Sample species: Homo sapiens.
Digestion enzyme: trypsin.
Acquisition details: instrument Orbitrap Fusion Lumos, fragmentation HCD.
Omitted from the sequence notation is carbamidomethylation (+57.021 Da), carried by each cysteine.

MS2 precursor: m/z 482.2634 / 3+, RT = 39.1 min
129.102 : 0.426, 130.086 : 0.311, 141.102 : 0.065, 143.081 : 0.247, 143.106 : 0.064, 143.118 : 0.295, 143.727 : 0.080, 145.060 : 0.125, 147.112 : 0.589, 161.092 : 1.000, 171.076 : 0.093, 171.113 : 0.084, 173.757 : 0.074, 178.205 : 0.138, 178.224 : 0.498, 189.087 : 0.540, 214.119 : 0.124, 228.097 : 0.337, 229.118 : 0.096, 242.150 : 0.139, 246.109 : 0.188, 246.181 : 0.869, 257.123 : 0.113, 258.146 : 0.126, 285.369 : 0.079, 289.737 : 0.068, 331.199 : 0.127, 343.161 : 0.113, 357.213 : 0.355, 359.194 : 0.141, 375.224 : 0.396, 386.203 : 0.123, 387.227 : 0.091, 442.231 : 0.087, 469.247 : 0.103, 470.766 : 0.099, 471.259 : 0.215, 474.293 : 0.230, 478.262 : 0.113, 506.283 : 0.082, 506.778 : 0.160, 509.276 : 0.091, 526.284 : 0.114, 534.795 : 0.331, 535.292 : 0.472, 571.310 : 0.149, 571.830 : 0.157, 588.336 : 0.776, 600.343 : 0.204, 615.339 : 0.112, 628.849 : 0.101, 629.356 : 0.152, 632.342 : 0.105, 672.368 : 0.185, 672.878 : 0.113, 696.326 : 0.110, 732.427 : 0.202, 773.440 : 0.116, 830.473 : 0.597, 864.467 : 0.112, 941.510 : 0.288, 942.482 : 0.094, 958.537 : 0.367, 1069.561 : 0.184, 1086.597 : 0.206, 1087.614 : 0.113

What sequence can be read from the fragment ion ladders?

Taking the precursor at m/z 482.2634 with its charge of 3+, we get a neutral mass of 1443.768 Da.

y series, reading in from the C-terminus, initial value water plus a proton (19.018):
y1 147.112: +128.094 = K
y2 246.181: +99.069 = V
y3 375.224: +129.043 = E
y4 474.293: +99.069 = V
y5 588.336: +114.043 = N
y(n) 830.473: +242.137 = possibly E + L/I, or K + N
y(n) 958.537: +128.064 = Q
y(n) 1086.597: +128.060 = Q
From the last y ion up to MH+: 358.18 = a gap that this step does not resolve

The b-ion series, read from the N-terminus, with a start of 1.007 (one proton):
b2 189.087: +188.080 = possibly G + M, or S + T
b3 246.109: +57.022 = G
b4 359.194: +113.085 = L/I

These steps get as far as (188.080 Da)GLQQ(242.137 Da)NVEVK, leaving the gaps open. Leu and Ile weigh the same, so both are written L.

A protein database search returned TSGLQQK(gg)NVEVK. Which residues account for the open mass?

Gap 188.080 -> TS (188.080)
Gap 242.137 -> K(gg) (242.138)
The whole peptide comes to 1443.768 Da, against 1443.768 measured.

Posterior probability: 99%
Peak annotations: y1-18 129.10, y1-17 130.09, GL-28 internal 143.12, SG internal 145.06, y1 147.11, a2 161.09, b2-18 171.08, GL internal 171.11, b2 189.09, NV internal 214.12, b3-18 228.10, VE internal 229.12, LQ internal 242.15, b3 246.11, y2 246.18, QQ internal 257.12, SGL internal 258.15, a4 331.20, NVE internal 343.16, y3-18 357.21, b4 359.19, y3 375.22, SGLQ internal 386.20, NVEV internal 442.23, b5-18 469.25, y7-18^2+ 470.77, y7-17^2+ 471.26, y4 474.29, y8-18^2+ 534.80, y8-17^2+ 535.29, y5-17 571.31, y5 588.34, y9^2+ 600.34, y10^2+ 628.85, y10^2+ M+1 629.36, y11^2+ 672.37, y6 830.47, y7-17 941.51, y7 958.54, y8-17 1069.56, y8 1086.60